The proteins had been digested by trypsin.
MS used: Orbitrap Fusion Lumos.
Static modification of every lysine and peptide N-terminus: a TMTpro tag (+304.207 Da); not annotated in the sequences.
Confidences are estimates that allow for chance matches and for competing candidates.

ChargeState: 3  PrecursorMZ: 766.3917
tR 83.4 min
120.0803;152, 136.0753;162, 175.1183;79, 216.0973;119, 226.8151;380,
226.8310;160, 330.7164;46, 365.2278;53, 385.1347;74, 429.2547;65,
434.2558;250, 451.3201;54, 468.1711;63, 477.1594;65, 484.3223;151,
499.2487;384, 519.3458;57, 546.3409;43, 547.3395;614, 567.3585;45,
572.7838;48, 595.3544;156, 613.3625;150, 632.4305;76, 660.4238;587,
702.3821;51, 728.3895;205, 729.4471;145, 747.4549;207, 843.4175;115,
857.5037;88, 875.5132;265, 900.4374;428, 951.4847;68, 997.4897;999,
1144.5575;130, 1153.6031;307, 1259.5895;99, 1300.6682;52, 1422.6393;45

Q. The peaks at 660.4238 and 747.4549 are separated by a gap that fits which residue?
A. The gap equals 87.0311 and corresponds to serine (S), which has a residue mass of 87.0320.

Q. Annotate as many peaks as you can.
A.
| m/z | ion |
|---|---|
| 120.0803 | imm. F |
| 136.0753 | imm. Y |
| 175.1183 | y1 |
| 216.0973 | internal-SQ |
| 385.1347 | internal-PGDD |
| 434.2558 | b1 |
| 484.3223 | y4 |
| 499.2487 | y9++ |
| 519.3458 | a2 |
| 547.3395 | b2 |
| 572.7838 | y10++ |
| 595.3544 | y5-H2O |
| 613.3625 | y5 |
| 632.4305 | a3 |
| 660.4238 | b3 |
| 728.3895 | y6 |
| 729.4471 | b4-H2O |
| 747.4549 | b4 |
| 843.4175 | y7 |
| 857.5037 | b5-H2O |
| 875.5132 | b5 |
| 900.4374 | y8 |
| 997.4897 | y9 |
| 1144.5575 | y10 |
| 1153.6031 | b7 |
| 1259.5895 | y11 |
| 1300.6682 | b8 |
| 1422.6393 | y12 |

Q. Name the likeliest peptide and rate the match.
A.
* ELLSQYDFPGDDT(fo)PIVR [0.90]

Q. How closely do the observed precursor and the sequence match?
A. Calculated m/z: 766.3922; error: -0.7 ppm.

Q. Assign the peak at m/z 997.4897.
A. m/z 997.4897 corresponds to y9, i.e. the last 9 residues (PGDDTPIVR), charge 1+.